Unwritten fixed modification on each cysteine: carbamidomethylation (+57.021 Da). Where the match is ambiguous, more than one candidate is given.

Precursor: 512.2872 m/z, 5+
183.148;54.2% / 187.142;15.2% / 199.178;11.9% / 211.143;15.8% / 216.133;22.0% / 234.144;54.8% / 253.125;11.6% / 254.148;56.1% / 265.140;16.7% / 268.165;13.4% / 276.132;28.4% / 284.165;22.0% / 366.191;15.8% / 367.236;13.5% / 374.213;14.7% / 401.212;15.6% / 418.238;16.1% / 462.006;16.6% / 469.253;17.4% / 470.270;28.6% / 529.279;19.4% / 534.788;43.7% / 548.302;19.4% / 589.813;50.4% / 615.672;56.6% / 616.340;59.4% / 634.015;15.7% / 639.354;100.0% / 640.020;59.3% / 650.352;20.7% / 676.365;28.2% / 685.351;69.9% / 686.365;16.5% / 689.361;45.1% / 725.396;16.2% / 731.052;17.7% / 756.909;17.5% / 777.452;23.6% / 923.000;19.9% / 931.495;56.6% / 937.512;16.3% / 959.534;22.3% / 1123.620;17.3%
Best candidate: LPGVFQAPIRPDVVHFVHTNVSK
ID confidence: 0.90
Other candidates: none
Elemental formula: C119H185N33O30; Monoisotopic mass: 2556.3965 Da; Explained intensity: 52%; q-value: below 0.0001; Protein match: Large ribosomal subunit protein uL4 C-terminal domain-containing protein (PANT1444_LOCUS7470, A0A7S0EDW9); Residues: 22-44; Stretches of unproven order: L1-P2, F5-Q6, P8-V14, F16-V17, T19-V21, S22-K23
Marked peaks:
183.148;54.2% (a2) / 187.142;15.2% (?) / 199.178;11.9% (?) / 211.143;15.8% (b2) / 216.133;22.0% (y2-H2O) / 234.144;54.8% (y2) / 253.125;11.6% (?) / 254.148;56.1% (internal PGV) / 265.140;16.7% (?) / 268.165;13.4% (b3) / 276.132;28.4% (internal FQ) / 284.165;22.0% (?) / 366.191;15.8% (?) / 367.236;13.5% (b4) / 374.213;14.7% (?) / 401.212;15.6% (?) / 418.238;16.1% (?) / 462.006;16.6% (?) / 469.253;17.4% (?) / 470.270;28.6% (?) / 529.279;19.4% (internal PGVFQ) / 534.788;43.7% (y9 2+) / 548.302;19.4% (y5) / 589.813;50.4% (?) / 615.672;56.6% (y16 3+) / 616.340;59.4% (?) / 634.015;15.7% (?) / 639.354;100.0% (y17 3+) / 640.020;59.3% (?) / 650.352;20.7% (?) / 676.365;28.2% (?) / 685.351;69.9% (y6) / 686.365;16.5% (?) / 689.361;45.1% (?) / 725.396;16.2% (?) / 731.052;17.7% (y19 3+) / 756.909;17.5% (?) / 777.452;23.6% (?) / 923.000;19.9% (y16 2+) / 931.495;56.6% (y8) / 937.512;16.3% (?) / 959.534;22.3% (?) / 1123.620;17.3% (?)

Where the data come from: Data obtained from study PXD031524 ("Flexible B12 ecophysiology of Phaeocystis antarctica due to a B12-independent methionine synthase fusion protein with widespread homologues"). Organism of origin: Phaeocystis antarctica. The proteins were cleaved with trypsin. The experiment used Q Exactive as its mass spectrometer.